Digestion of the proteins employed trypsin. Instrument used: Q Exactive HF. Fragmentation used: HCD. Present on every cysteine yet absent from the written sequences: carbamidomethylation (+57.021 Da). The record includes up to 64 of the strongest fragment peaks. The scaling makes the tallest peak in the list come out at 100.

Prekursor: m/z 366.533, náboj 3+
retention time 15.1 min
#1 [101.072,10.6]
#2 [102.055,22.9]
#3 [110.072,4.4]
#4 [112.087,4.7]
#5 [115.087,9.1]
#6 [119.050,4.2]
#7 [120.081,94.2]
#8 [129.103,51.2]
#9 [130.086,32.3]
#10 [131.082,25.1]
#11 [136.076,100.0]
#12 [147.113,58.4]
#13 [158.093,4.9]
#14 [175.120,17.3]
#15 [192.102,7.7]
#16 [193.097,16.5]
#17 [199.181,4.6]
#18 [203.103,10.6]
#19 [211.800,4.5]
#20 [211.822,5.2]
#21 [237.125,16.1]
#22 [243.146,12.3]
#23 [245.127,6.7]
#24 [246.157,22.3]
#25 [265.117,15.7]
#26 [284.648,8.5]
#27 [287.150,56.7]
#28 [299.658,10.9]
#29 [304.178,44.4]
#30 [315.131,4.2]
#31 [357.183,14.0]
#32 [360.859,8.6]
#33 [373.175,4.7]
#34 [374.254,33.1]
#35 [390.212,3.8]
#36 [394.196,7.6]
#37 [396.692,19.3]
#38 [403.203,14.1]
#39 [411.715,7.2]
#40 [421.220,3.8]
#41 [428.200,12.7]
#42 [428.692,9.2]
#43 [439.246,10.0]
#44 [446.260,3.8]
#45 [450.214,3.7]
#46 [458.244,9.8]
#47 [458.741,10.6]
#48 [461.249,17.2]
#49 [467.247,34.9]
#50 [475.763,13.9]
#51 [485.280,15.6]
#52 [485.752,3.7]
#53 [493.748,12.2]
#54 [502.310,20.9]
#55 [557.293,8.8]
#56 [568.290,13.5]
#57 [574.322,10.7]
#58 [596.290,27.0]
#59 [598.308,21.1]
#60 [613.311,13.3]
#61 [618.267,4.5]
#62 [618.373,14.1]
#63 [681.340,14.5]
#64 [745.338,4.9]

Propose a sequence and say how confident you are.
FRYEQARK, confident

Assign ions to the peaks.
Imm-Y 136.076, Imm-F 120.081, y1 147.113, b2-NH3 287.150, y1-H2O 129.103, b2 304.178, y3 374.254, y1-NH3 130.086, b4 596.290, Imm-E 102.055, y4 502.310, y4-NH3 485.280, y7++ 475.763, a4 568.290, y4-NH3++ 243.146, Imm-Q 101.072, a3 439.246, p-NH3+++ 360.859, Imm-R-NH3 112.087, b3-NH3 450.214

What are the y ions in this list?
y1, y3, y4 and y7.

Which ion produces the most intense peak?
That peak, m/z 136.076, is Imm-Y: the immonium ion of tyrosine.

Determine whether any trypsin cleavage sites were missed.
Yes; the enzyme missed 2, after R2 and R7.